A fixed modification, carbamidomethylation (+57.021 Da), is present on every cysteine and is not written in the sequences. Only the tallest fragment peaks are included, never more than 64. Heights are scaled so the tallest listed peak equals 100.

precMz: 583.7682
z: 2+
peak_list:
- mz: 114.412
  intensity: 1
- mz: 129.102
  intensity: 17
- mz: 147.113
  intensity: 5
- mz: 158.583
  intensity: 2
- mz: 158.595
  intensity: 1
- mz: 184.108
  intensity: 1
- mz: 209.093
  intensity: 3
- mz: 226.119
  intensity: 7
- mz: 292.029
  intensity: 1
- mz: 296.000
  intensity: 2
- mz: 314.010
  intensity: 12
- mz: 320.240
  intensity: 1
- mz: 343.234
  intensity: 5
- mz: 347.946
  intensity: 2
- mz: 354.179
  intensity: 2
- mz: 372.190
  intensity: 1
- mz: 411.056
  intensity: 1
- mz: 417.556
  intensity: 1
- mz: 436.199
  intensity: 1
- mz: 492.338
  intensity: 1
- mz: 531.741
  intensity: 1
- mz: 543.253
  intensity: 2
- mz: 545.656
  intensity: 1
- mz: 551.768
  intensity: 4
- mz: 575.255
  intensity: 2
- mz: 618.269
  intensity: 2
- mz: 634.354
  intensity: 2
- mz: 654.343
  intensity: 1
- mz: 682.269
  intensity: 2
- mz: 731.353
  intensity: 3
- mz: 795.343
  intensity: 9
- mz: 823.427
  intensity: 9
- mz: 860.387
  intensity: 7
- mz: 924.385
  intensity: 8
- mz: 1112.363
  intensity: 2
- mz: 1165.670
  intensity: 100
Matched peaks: b2-17 (226.119); b3-18 (354.179); b3 (372.190); y3 (436.199); p-64^2 (551.768); p-17^2 (575.255); y5-64 (618.269); y5 (682.269); b6 (731.353); y6 (795.343); y7 (924.385)
Matches: {"NKELMDNM[Oxidation]R": "98%"}
PTMs: oxidation on M8; Chemical formula: C45H79N15O17S2; Intensity explained: 19%; Backbone bonds with an ion: 4 of 8; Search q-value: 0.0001; Taxon: Escherichia coli; Precursor neutral mass: 1165.522 Da; Order not shown by the fragments: N1-K2, M5-D6, N7-R9

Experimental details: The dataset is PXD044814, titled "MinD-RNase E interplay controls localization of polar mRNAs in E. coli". The sample was sourced from Escherichia coli. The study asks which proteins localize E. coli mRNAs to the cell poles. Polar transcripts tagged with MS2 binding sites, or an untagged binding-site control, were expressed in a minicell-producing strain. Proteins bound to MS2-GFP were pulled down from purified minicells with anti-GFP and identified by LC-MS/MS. Sample details: strain: chi1488 (minicell-producing); material: minicells (cell poles); extract: anti-GFP pull-down of MS2-GFP-bound RNA, on-bead tryptic digest. Digestion protease: trypsin. The instrument used was Q Exactive Plus. Note that fragments of known charge are reported as if singly charged.